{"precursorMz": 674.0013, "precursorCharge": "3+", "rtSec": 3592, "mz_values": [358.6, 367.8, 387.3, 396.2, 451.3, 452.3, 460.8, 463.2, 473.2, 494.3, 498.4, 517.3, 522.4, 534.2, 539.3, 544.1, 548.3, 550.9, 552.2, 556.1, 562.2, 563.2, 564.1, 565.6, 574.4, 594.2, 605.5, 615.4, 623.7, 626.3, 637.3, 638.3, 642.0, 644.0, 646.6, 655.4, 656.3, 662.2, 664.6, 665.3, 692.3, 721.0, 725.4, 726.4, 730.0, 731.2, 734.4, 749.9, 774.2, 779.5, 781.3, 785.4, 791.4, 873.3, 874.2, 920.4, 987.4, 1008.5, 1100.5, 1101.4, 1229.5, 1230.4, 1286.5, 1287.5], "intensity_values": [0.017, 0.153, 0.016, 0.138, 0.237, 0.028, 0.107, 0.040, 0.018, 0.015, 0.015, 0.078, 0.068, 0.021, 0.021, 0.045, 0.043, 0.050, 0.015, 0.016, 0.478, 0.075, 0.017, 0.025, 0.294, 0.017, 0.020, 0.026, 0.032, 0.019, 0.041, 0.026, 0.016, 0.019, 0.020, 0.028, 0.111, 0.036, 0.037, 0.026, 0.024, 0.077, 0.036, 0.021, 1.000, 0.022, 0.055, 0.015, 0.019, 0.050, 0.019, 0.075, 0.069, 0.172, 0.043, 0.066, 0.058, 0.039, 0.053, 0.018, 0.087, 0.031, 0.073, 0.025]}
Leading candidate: M(ox)DAEVPDVNIEGPDAK(tmtpro) (confident)
Elemental formula: C79[13C]7H139N19[15N]2O32S
Calculated monoisotopic mass: 2018.9791 Da
Intensity explained: 81%
Backbone bonds with an ion: 11 of 15
Source protein: Neuroblast differentiation-associated protein AHNAK (AHNAK, Q09666)
Position in protein: 1418-1433
Identified fragments: 730.0 [y11²⁺], 562.2 [b5], 574.4 [y8²⁺], 451.3 [y1], 873.3 [b8], 367.8 [y4²⁺], 396.2 [y5²⁺], 460.8 [y6²⁺], 1229.5 [b11], 517.3 [y7²⁺], 785.4 [b15²⁺], 563.2 [b5 M+1], 1286.5 [b12], 791.4 [y5], 522.4 [y2], 920.4 [y6], 987.4 [b9], 734.4 [y4], 1100.5 [b10], 550.9 [b10²⁺], 779.5 [y12²⁺], 544.1 [b5-H2O], 874.2 [b8 M+1], 637.3 [y3], 463.2 [b4], 623.7 [y9²⁺], 1230.4 [b11 M+1], 452.3 [y1 M+1], 1287.5 [b12 M+1], 692.3 [b13²⁺], 774.2 [b7], 1101.4 [b10 M+1]

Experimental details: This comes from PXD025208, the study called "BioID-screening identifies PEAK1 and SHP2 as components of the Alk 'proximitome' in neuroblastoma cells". The sample originates from Homo sapiens. Digestion of the proteins employed trypsin. Instrument used: Orbitrap Fusion Lumos. Fragmentation used: CID. The fragment scans are low resolution (about ±0.5 m/z).